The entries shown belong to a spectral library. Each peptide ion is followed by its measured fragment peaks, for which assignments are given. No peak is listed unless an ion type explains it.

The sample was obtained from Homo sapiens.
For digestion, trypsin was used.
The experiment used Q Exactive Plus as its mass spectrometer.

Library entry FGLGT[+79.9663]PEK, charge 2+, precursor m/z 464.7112
120.081|100 "immonium F"
130.086|3 "y1-NH3"
147.113|8 "y1"
177.101|12 "a2"
205.096|11 "b2"
355.198|3 "y3-H2O"
373.207|26 "y3"
456.242|12 "y4-H3PO4"
513.264|38 "y5-H3PO4"
683.371|49 "y7-H3PO4"
781.345|18 "y7"
Confidence: 0.99

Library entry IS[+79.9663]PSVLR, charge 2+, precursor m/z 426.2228
158.092|3 "y1-NH3"
175.119|29 "y1"
183.113|22 "b2-H3PO4"
271.175|6 "y2-NH3"
281.089|15 "b2"
286.182|15 "y5++"
288.202|10 "y2"
320.691|10 "y6-H3PO4++"
377.232|10 "precursor-H3PO4++"
387.272|12 "y3"
474.303|81 "y4"
571.355|100 "y5"
640.374|31 "y6-H3PO4"
Confidence: 0.99

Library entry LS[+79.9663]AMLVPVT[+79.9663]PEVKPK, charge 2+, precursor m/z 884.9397
129.102|13 "y1-H2O"
147.112|7 "y1"
197.127|3 "int. VP"
217.137|3 "int. ML-CO"
226.153|11 "y2-H2O"
244.164|12 "y2"
245.129|4 "int. ML"
254.149|14 "b3-H3PO4"
316.169|3 "int. AML"
344.199|3 "int. MLV"
352.124|4 "b3"
370.081|4 "int. S[+79.9663]AM"
372.259|9 "y3"
378.141|3 "int. PVT[+79.9663]"
385.188|29 "b4-H3PO4"
454.263|10 "int. PEVK"
483.169|8 "b4"
498.272|55 "b5-H3PO4"
537.781|5 "y9++"
597.341|73 "b6-H3PO4"
697.424|42 "y6"
703.302|14 "int. PVT[+79.9663]PEV"
780.454|17 "y7-H3PO4"
976.580|100 "y9-H3PO4"
1074.554|62 "y9"
Confidence: 0.99

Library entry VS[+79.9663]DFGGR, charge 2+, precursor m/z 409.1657
120.081|24 "immonium F"
158.092|10 "y1-NH3"
169.097|3 "b2-H3PO4"
175.119|27 "y1"
215.113|4 "y2-NH3"
218.618|3 "y4++"
232.139|4 "y2"
272.135|10 "y3-NH3"
276.133|2 "y5++"
289.161|27 "y3"
419.204|5 "y4-NH3"
436.229|100 "y4"
551.256|10 "y5"
620.277|36 "y6-H3PO4"
Confidence: 0.99